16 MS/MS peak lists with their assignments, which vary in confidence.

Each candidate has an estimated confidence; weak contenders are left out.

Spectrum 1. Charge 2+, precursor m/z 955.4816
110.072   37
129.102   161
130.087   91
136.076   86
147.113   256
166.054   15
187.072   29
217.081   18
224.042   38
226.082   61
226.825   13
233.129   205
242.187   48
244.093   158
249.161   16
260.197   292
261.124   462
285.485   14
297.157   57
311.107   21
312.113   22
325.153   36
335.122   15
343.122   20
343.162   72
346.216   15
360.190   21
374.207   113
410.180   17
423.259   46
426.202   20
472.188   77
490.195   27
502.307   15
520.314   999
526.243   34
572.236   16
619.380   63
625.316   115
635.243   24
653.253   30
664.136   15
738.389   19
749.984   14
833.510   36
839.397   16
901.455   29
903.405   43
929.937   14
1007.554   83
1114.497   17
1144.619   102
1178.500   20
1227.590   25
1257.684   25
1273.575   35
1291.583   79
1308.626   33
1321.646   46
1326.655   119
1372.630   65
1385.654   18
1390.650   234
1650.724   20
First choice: ENVM[+15.9949]YIHC[+71.0371]TLVPYIK
Confidence: 90%
Lower-ranked matches: none
Fragment ions:
110.072  immonium H
129.102  y1-H2O
130.087  y1-NH3
136.076  immonium Y
147.113  y1
226.082  b2-H2O
233.129  internal-PY-CO
242.187  y2-H2O
244.093  b2
260.197  y2
261.124  internal-PY
311.107  internal-M[+15.9949]Y
312.113  internal-HC[+71.0371]
325.153  b3-H2O
343.162  b3
360.190  internal-VPY
374.207  internal-PYI
423.259  y3
472.188  b4-H2O
490.195  b4
520.314  y4
526.243  internal-IHC[+71.0371]T
619.380  y5
635.243  b5-H2O
653.253  b5
833.510  y7
903.405  b7
1007.554  y8
1114.497  b9-CH4SO
1144.619  y9
1178.500  b9
1227.590  b10-CH4SO
1257.684  y10
1273.575  b10-H2O
1291.583  b10
1326.655  b11-CH4SO
1372.630  b11-H2O
1390.650  b11

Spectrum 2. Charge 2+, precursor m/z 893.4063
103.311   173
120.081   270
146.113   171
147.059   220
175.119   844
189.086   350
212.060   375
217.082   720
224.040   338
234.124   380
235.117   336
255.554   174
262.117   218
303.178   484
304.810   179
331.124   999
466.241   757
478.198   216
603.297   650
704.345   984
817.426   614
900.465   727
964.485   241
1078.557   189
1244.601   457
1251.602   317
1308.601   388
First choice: SENFGC[+71.0371]LM[+15.9949]ITHYQR
Confidence: 90%
Lower-ranked matches: none
Fragment ions:
120.081  immonium F
175.119  y1
189.086  a2
217.082  b2
234.124  internal-NF-CO
262.117  internal-NF
303.178  y2
331.124  b3
466.241  y3
478.198  b4
603.297  y4
704.345  y5
817.426  y6
900.465  y7-CH4SO
964.485  y7
1251.602  y9
1308.601  y10

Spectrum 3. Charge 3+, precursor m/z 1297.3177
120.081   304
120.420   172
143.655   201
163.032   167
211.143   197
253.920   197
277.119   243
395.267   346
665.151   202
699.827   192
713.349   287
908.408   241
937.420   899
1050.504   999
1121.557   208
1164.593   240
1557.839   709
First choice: LVQELENNDQLELFEELEM[Oxidation]PLALILGEMESTGVK
Confidence: 60%
Lower-ranked matches: none
Fragment ions:
120.081  immonium F
211.143  internal-PL
277.119  internal-FE
395.267  internal-PLAL
937.420  y9
1050.504  y10
1557.839  y15

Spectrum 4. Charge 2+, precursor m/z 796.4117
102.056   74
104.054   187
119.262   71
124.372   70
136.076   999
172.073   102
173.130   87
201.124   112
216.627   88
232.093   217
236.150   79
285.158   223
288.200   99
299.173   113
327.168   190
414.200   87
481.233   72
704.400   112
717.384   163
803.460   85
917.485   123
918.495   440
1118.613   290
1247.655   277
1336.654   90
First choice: SGSIESIDVSLTDLR
Confidence: 99%
Lower-ranked matches: none
Elemental formula: C66H114N18O27; Error: -0.8 ppm; Share of listed intensity explained: 40%
Fragment ions:
102.056  immonium E
232.093  b3
288.200  y2
327.168  b4-H2O
704.400  y6
803.460  y7
918.495  y8
1118.613  y10
1247.655  y11

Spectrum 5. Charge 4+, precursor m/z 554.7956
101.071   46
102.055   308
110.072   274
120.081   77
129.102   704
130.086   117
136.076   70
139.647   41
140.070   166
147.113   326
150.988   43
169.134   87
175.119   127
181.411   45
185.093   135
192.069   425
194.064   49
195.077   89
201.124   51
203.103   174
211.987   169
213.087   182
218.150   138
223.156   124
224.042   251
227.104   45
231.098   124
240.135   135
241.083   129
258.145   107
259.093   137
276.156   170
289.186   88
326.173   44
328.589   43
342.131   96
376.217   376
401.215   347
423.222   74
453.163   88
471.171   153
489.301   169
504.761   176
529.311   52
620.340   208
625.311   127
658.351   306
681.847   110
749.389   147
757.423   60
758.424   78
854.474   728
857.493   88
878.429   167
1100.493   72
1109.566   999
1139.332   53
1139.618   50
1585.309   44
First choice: KIHINM[Oxidation]HGSSGALPVEKPER
Confidence: 90%
Lower-ranked matches: none
Elemental formula: C95H158N30O29S; Error: +0.1 ppm; Share of listed intensity explained: 25%
Fragment ions:
102.055  immonium E
110.072  immonium H
175.119  y1
326.173  internal-PVE
401.215  y3
529.311  y4
625.311  b12^2
658.351  y5
681.847  b13^2
757.423  y6
854.474  y7

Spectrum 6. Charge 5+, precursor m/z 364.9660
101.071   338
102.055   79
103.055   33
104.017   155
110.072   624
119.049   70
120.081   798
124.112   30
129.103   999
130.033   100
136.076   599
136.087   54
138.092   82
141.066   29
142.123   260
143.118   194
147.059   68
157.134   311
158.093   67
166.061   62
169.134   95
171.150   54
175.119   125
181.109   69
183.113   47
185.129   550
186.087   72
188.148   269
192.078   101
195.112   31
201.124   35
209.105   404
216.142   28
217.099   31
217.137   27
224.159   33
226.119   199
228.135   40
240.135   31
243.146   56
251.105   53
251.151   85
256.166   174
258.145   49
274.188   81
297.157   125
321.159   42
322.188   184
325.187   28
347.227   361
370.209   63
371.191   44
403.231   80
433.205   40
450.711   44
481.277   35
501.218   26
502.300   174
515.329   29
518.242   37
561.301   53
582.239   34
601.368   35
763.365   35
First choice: AHLYC[+71.0371]DFHSDEREK
Confidence: 90%
Lower-ranked matches: none
Fragment ions:
102.055  immonium E
110.072  immonium H
120.081  immonium F
129.103  y1-H2O
136.076  immonium Y
181.109  a2
209.105  b2
258.145  y2-H2O
322.188  b3
450.711  y7^2
561.301  y4
763.365  y6

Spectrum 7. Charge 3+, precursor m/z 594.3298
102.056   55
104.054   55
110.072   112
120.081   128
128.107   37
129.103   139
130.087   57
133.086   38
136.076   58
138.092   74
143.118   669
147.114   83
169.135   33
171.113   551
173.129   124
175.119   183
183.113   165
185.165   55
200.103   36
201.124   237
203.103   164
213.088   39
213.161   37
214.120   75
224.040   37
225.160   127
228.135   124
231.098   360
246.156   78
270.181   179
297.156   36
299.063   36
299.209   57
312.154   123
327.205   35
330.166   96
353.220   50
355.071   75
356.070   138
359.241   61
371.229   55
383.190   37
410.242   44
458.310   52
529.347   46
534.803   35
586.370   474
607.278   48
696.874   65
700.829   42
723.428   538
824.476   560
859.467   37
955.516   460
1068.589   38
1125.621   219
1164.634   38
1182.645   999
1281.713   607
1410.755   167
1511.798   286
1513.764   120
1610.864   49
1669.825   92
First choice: GLVTEVGGLMTHGAVIAR
Confidence: 99%
Lower-ranked matches: none
Elemental formula: C77H133N23O23S; Error: +0.6 ppm; Share of listed intensity explained: 83%
Fragment ions:
102.056  immonium E
104.054  immonium M
110.072  immonium H
143.118  a2
171.113  b2
173.129  internal-VT-CO
175.119  y1
183.113  internal-VT-H2O
185.165  internal-LV-CO
201.124  internal-VT
203.103  internal-TE-CO
213.088  internal-TE-H2O
213.161  internal-LV
214.120  internal-VGG
228.135  internal-GGL
231.098  internal-TE
246.156  y2
270.181  b3
312.154  internal-VTE-H2O
327.205  internal-VGGL
330.166  internal-VTE
353.220  b4-H2O
359.241  y3
371.229  b4
458.310  y4
529.347  y5
534.803  y10^2
586.370  y6
696.874  y14-H2O^2
723.428  y7
824.476  y8
955.516  y9
1125.621  y11
1164.634  y12-H2O
1182.645  y12
1281.713  y13
1410.755  y14
1511.798  y15
1610.864  y16

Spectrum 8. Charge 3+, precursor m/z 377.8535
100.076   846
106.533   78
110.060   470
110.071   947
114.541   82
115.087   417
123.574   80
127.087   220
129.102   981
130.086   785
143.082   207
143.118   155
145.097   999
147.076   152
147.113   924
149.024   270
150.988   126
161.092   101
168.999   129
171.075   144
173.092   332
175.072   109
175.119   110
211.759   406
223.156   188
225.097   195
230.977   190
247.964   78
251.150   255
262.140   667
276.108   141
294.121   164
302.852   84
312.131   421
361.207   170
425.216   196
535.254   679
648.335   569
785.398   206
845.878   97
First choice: ATSSHIC[+71.0371]VDK
Confidence: 90%
Lower-ranked matches: none
Fragment ions:
110.071  immonium H
129.102  y1-H2O
130.086  y1-NH3
145.097  a2
147.076  internal-SS-CO
147.113  y1
173.092  b2
175.072  internal-SS
223.156  internal-HI-CO
225.097  internal-SH
251.150  internal-HI
262.140  y2
294.121  internal-SSH-H2O
312.131  internal-SSH
361.207  y3
425.216  internal-SSHI
535.254  y4
648.335  y5
785.398  y6

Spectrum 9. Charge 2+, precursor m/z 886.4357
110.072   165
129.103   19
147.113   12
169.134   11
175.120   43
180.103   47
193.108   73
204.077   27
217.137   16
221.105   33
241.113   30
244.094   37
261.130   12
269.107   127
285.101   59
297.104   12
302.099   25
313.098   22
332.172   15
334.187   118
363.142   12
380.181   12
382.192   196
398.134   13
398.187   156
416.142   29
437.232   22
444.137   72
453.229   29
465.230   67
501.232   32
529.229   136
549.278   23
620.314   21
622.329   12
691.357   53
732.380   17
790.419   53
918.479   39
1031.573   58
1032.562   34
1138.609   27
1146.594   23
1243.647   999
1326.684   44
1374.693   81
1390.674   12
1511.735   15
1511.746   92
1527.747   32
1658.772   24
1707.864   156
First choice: IM[+15.9949]HMPDLQVAATC[+71.0371]VR
Confidence: 90%
Lower-ranked matches: none
Fragment ions:
110.072  immonium H
175.120  y1
241.113  internal-HM-CO
261.130  b2
269.107  internal-HM
285.101  internal-M[+15.9949]H
334.187  b3-CH4SO
380.181  b3-H2O
398.187  b3
416.142  internal-M[+15.9949]HM
465.230  b4-CH4SO
501.232  a4
529.229  b4
549.278  y4
620.314  y5
622.329  y11^2
691.357  y6
790.419  y7
918.479  y8
1031.573  y9
1146.594  y10
1243.647  y11
1374.693  y12
1511.746  y13
1658.772  y14

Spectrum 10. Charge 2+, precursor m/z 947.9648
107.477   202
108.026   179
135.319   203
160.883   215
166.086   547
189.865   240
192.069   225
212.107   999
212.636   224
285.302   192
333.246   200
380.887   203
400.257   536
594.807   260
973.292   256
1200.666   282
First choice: VM[Oxidation]EDGFSTSGGLGAGLPGVK
Confidence: 60%
Lower-ranked matches: none
Fragment ions:
400.257  y4
1200.666  y14

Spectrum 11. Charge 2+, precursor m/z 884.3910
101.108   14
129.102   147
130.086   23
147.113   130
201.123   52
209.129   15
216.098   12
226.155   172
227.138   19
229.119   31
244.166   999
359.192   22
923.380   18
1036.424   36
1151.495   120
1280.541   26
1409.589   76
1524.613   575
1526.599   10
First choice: DIMEYRDLDEEDPK
Confidence: 99%
Lower-ranked matches: none
Elemental formula: C74H114N18O30S; Error: +0.3 ppm; Share of listed intensity explained: 96%
Fragment ions:
101.108  immonium K
129.102  y1-H2O
130.086  y1-NH3
147.113  y1
201.123  a2
226.155  y2-H2O
227.138  y2-NH3
229.119  b2
244.166  y2
359.192  y3
1151.495  b9
1280.541  b10
1409.589  b11
1524.613  b12

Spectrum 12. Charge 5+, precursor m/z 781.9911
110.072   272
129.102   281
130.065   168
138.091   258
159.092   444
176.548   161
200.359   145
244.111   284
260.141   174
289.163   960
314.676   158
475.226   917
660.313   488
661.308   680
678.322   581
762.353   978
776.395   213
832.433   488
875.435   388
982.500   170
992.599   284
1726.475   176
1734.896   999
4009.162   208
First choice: RISFISFSSAMHSVIAIDENDKPLTPC[+71.0371]ITWADNR
Confidence: 60%
Lower-ranked matches: none
Fragment ions:
110.072  immonium H
159.092  immonium W
289.163  y2
475.226  y4
661.308  y5
762.353  y6
832.433  b15^2
875.435  y7
1734.896  b16

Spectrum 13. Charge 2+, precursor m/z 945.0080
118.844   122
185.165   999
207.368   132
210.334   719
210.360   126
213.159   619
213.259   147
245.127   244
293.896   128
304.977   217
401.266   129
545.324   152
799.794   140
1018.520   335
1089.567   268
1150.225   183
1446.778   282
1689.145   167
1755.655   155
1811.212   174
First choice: VIETPFIAGVAMDGIEVK
Confidence: 90%
Lower-ranked matches: none
Elemental formula: C86H141N19O26S; Error: -0.1 ppm; Share of listed intensity explained: 53%
Fragment ions:
185.165  a2
213.159  b2
245.127  internal-PF
545.324  y5
1018.520  y10
1089.567  y11
1446.778  y14

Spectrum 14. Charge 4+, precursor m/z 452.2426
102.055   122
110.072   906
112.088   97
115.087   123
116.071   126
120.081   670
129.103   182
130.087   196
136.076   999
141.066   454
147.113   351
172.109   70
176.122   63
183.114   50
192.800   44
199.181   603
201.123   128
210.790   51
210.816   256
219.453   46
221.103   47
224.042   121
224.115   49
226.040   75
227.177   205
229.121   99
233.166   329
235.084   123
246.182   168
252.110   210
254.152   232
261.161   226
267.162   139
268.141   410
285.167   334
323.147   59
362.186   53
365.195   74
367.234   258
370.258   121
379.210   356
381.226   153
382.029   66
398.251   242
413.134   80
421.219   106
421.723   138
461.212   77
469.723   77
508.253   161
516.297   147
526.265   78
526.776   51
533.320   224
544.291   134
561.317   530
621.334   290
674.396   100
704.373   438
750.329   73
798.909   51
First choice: QRLYILNHM[Oxidation]LEGFR
Confidence: 99%
Lower-ranked matches: none
Elemental formula: C81H128N24O21S; Error: +0.4 ppm; Share of listed intensity explained: 60%
Fragment ions:
102.055  immonium E
110.072  immonium H
112.088  immonium R-NH3
120.081  immonium F
136.076  immonium Y
199.181  internal-IL-CO
224.115  internal-NH-CO
227.177  internal-IL
252.110  internal-NH
268.141  b2-NH3
285.167  b2
362.186  y3-NH3
365.195  internal-LNH
370.258  a3
379.210  y3
381.226  b3-NH3
398.251  b3
508.253  y4
533.320  a4
544.291  b4-NH3
561.317  b4
621.334  y5
674.396  b5
704.373  y6-CH4SO

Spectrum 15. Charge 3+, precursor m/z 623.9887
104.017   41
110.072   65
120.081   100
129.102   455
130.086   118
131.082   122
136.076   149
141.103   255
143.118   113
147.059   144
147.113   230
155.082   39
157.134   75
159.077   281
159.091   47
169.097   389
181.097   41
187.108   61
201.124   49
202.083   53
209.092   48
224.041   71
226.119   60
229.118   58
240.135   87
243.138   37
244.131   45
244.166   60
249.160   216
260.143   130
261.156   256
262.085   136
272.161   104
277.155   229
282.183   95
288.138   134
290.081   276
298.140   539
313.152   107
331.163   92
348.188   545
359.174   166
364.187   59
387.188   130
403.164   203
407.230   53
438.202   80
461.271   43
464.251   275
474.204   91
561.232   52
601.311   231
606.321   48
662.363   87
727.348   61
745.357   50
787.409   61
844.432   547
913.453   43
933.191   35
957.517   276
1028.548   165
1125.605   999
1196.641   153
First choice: TGIDC[+71.0371]LAPALGSVHGPYK
Confidence: 90%
Lower-ranked matches: none
Fragment ions:
110.072  immonium H
129.102  y1-H2O
130.086  y1-NH3
131.082  a2
136.076  immonium Y
141.103  internal-AP-CO
147.113  y1
155.082  internal-GP
159.077  b2
169.097  internal-AP
187.108  internal-SV
201.124  internal-ID-CO
226.119  internal-GSV-H2O
229.118  internal-ID
240.135  internal-APA
244.131  internal-GSV
244.166  a3
260.143  internal-C[+71.0371]L-CO
262.085  internal-DC[+71.0371]-CO
272.161  b3
282.183  internal-LAP
288.138  internal-C[+71.0371]L
290.081  internal-DC[+71.0371]
359.174  internal-C[+71.0371]LA
387.188  b4
403.164  internal-IDC[+71.0371]
407.230  y3
464.251  y4
474.204  internal-DC[+71.0371]LA
561.232  b5
601.311  y5
727.348  b7-H2O
745.357  b7
787.409  y7
844.432  y8
913.453  b9
957.517  y9
1028.548  y10
1125.605  y11
1196.641  y12

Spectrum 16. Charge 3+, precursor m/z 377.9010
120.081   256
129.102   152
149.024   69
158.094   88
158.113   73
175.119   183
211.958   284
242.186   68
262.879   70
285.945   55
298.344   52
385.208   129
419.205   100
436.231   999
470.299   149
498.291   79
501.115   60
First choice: LKIDLIGGFR
Confidence: 90%
Lower-ranked matches: none
Elemental formula: C53H90N14O13; Error: -0.0 ppm; Share of listed intensity explained: 64%
Fragment ions:
120.081  immonium F
158.094  y1-NH3
175.119  y1
242.186  b2
419.205  y4-NH3
436.231  y4
470.299  b4

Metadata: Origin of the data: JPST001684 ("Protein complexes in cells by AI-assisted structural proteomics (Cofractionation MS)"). The sample comes from Bacillus subtilis subsp. subtilis str. 168. The digestion used trypsin. MS used: Q Exactive.